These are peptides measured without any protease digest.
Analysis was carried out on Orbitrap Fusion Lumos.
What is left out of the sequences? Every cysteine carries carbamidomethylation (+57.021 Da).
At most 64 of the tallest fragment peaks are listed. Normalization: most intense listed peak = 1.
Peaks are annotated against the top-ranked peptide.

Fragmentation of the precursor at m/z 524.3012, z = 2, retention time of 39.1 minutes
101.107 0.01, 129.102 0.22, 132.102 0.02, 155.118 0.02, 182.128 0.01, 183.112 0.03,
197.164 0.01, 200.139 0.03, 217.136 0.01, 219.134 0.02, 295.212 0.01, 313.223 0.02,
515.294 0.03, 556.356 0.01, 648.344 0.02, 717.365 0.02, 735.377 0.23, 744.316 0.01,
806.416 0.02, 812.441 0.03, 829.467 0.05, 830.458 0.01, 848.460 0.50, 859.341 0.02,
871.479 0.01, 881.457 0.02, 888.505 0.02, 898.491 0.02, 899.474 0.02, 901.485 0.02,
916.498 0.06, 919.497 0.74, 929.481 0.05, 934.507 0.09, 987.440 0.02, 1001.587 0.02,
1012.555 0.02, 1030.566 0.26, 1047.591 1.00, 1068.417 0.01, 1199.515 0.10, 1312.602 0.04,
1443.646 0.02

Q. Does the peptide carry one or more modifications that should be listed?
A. No modification to report.

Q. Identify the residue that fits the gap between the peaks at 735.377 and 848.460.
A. The gap comes to 113.083. The residue that fits is leucine or isoleucine (L/I), residue mass 113.084.

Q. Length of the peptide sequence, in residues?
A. A total of 9 residues.

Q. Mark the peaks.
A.
132.102: y1 +L
219.134: y2 +S
648.344: y5 +RWS
735.377: y6 +S
848.460: y7 +I
919.497: y8 +A
200.139: b2 +KA
313.223: b3 +I
556.356: b5 +SR
829.467: b7 +WS
916.498: b8 +S
717.365: y6-H2O
830.458: y7-H2O
901.485: y8-H2O
182.128: b2-H2O
183.112: b2-NH3
295.212: b3-H2O
812.441: b7-NH3
898.491: b8-H2O
899.474: b8-NH3
101.107: a1
888.505: a8
515.294: prec-H2O²⁺
1047.591: prec

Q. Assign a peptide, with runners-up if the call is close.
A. KAISRWSSL (prob. 0.99)

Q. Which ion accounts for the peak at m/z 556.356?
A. The annotation at m/z 556.356 is b5, which stands for the first 5 residues (KAISR), charge 1+.

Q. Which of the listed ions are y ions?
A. y1, y2, y5, y6, y7 and y8.

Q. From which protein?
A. T-complex protein 1 subunit gamma (CCT3, P49368, Homo sapiens), residues 163 to 171.

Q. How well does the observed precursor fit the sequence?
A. theoretical_mz=524.3009; error=+0.5 ppm.